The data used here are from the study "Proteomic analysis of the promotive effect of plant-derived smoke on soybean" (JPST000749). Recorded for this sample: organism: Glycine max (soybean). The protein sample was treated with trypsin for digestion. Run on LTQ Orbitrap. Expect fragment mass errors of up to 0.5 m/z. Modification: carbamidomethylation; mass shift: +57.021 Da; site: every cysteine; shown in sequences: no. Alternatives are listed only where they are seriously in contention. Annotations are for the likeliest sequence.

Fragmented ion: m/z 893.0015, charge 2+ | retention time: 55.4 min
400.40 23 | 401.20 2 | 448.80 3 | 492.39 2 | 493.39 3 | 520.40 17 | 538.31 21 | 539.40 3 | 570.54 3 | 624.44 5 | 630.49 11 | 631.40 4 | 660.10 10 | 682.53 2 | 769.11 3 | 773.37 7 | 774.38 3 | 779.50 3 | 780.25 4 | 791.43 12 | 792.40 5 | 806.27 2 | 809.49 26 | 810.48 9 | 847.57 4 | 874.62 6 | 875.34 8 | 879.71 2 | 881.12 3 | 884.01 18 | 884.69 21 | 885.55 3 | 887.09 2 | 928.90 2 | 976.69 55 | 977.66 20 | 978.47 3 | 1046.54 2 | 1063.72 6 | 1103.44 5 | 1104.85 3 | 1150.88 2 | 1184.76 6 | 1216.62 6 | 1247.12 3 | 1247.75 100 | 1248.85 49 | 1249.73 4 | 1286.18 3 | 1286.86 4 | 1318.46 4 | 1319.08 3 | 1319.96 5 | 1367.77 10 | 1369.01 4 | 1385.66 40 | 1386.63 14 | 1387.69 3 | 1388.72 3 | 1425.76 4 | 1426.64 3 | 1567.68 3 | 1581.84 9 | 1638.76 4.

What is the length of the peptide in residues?
Number of residues: 18.

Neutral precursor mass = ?
1783.988 Da = 2 × (m/z − 1.00728).

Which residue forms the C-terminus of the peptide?
K, lysine.

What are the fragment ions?
879.71 y(9)
976.69 y(10)
1063.72 y(11)
1150.88 y(12)
1247.75 y(13)
624.44 y(13)^2
660.10 y(14)^2
769.11 y(16)^2
538.31 b(5)
809.49 b(8)
1425.76 b(14)
520.40 b(5)-H2O
791.43 b(8)-H2O
884.01 precursor-H2O^2
539.40 b(5) 13C
810.48 b(8) 13C
977.66 y(10) 13C
1248.85 y(13) 13C
1426.64 b(14) 13C

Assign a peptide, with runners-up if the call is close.
TFAFAPSSPPLPVIAAAK - 0.99